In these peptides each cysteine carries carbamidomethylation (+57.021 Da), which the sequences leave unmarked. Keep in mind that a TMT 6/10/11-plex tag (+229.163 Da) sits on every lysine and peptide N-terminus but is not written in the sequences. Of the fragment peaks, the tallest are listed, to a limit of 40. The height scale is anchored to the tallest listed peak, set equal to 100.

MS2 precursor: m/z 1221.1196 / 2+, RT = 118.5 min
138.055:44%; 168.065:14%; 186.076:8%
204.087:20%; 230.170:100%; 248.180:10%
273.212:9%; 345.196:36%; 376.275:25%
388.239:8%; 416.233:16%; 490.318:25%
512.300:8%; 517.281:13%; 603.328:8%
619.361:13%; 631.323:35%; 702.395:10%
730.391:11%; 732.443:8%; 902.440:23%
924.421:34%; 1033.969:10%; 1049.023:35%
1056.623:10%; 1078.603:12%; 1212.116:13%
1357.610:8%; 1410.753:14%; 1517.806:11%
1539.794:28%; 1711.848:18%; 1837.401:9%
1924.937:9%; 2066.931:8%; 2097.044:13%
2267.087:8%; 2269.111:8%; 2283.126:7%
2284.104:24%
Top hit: none found
Measured neutral mass: 2440.225 Da

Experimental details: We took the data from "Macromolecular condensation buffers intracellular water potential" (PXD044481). The sample material stems from Mus musculus. The sample: material: primary lung fibroblasts; tmt channels: control, hypoosmotic, hyperosmotic, low temperature, high temperature (duplicates) mixed in one run. Peptides were produced with trypsin as the protease. Precursors were fragmented using HCD; instrument: Q Exactive.